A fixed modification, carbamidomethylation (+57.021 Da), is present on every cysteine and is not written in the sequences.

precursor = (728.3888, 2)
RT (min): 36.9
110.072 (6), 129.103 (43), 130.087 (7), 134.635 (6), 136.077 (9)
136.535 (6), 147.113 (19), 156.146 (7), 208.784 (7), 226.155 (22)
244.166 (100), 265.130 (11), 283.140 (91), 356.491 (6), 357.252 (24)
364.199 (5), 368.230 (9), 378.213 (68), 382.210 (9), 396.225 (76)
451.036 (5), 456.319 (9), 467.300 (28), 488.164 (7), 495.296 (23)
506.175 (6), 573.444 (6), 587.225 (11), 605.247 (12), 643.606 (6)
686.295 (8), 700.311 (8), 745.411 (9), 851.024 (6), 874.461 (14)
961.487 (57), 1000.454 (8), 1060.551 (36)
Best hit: D(-h2o)GKLVSESSDVLPK - 85%
Modified residues: dehydration on D1 | Molecular formula: C63H106N16O23 | Calculated monoisotopic mass: 1454.7617 Da | Explained intensity: 84% | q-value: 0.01 | From protein: Keratin, type II cytoskeletal 8 (KRT8, P05787) | Precursor neutral mass: 1454.763 Da
Annotation: y(2) = 244.166, b(3) = 283.140, b(4) = 396.225, b(4)-18 = 378.213, y(9) = 961.487, y(1)-18 = 129.103, y(10) = 1060.551, a(5) = 467.300, y(3) = 357.252, b(5) = 495.296, y(2)-18 = 226.155, y(1) = 147.113, y(8) = 874.461, b(3)-18 = 265.130, y(4) = 456.319, y(7) = 745.411, a(4) = 368.230, b(10) = 1000.454, y(1)-17 = 130.087, y(7)-18^2+ = 364.199

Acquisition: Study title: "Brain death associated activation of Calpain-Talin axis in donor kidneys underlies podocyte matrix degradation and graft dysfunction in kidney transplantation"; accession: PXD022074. Taxon: Homo sapiens. Recorded for this sample: run type: fraction series; material: kidney cortex biopsy, pooled; fraction: gel slice 13. enzyme=trypsin. Spectra were acquired on Q Exactive HF.